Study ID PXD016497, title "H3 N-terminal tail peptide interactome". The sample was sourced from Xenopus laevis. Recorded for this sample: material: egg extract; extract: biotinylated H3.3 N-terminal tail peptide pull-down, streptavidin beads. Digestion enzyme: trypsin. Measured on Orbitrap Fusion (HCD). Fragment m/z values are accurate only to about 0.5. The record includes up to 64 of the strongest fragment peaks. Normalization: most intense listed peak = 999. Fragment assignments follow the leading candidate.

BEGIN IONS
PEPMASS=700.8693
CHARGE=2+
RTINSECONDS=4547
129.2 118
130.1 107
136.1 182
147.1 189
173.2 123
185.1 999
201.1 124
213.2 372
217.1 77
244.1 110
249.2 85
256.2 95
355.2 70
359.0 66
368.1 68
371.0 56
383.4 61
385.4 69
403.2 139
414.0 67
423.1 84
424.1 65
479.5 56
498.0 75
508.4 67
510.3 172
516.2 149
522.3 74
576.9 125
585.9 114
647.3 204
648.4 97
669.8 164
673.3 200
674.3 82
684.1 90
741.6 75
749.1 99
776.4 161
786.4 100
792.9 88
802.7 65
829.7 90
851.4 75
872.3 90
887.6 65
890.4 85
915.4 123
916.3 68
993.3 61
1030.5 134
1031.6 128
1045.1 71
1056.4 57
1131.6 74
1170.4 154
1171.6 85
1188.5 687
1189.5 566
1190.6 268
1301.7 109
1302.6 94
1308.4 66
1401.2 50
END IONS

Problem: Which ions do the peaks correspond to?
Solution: 147.1 [y1 +K]; 423.1 [y3 +YL]; 510.3 [y4 +S]; 673.3 [y5 +Y]; 786.4 [y6 +L]; 915.4 [y7 +E]; 1030.5 [y8 +D]; 516.2 [y8²⁺]; 1131.6 [y9 +T]; 1188.5 [y10 +G]; 1301.7 [y11 +L]; 213.2 [b2 +VL]; 129.2 [y1-H2O]; 1170.4 [y10-H2O]; 585.9 [y10-H2O²⁺]; 185.1 [a2]; 136.1 [imm(Y)]; 674.3 [y5 13C]; 916.3 [y7 13C]; 1171.6 [y10-H2O 13C]; 1189.5 [y10 13C]; 1302.6 [y11 13C]

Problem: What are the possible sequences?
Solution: VLGTDELYSYLK [99%]